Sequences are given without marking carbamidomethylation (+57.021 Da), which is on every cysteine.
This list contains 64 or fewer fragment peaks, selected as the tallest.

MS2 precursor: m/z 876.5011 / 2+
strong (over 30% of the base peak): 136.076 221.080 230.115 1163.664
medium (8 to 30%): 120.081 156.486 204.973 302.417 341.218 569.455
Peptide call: TAGLFVPYLGTTALISK
Posterior probability: 60%
Neutral mass: 1750.988 Da
Fragment ions:
immonium F	120.081
immonium Y	136.076
b3	230.115
y11	1163.664

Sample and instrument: Proteins were cut into peptides with trypsin. Acquired on Orbitrap Fusion. Fragment peaks have been charge-reduced to 1+ wherever their charge could be determined.